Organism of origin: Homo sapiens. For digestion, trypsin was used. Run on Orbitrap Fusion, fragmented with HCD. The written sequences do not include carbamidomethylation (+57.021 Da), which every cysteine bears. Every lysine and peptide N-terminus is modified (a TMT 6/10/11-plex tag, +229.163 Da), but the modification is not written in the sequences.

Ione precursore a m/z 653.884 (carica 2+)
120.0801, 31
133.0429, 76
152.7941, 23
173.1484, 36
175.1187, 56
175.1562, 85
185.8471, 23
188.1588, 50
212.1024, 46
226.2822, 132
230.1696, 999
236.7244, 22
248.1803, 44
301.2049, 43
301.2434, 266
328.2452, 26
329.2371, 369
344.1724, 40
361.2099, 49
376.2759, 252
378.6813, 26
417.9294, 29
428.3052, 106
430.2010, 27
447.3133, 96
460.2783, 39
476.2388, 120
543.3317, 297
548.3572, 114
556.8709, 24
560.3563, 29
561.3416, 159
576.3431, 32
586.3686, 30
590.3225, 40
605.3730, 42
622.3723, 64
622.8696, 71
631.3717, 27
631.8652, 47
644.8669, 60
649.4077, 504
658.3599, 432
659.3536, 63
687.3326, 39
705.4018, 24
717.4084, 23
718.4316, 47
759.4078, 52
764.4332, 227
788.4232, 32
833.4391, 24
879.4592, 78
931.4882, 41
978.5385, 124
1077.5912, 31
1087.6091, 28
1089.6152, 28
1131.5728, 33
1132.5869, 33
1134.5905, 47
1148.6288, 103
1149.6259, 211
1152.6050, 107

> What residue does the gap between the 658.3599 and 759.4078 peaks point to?
The spacing comes out at 101.0479. That corresponds to threonine (T), residue mass 101.0477.

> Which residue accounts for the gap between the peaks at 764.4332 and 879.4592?
The gap equals 115.0260 and corresponds to aspartate (D), which has a residue mass of 115.0269.

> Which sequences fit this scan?
* VVDN[Deamidated]TTAK: 99%

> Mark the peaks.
[(230.1696, "cleaved tag"), (301.2434, "a1"), (329.2371, "b1"), (376.2759, "y1"), (428.3052, "b2"), (447.3133, "y2"), (543.3317, "b3"), (548.3572, "y3"), (649.4077, "y4"), (658.3599, "b4"), (759.4078, "b5"), (764.4332, "y5"), (879.4592, "y6"), (931.4882, "b7"), (978.5385, "y7")]

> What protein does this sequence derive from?
Ras-related protein Rab-1B (RAB1B, Q9H0U4), residues 130 to 137 (not unique: other genes encoding it, 1).

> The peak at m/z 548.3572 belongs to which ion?
Peak m/z 548.3572 -> y3: the last 3 residues (TAK), charge 1+.

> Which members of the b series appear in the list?
b1, b2, b3, b4, b5 and b7.

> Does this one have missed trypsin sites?
Zero missed sites.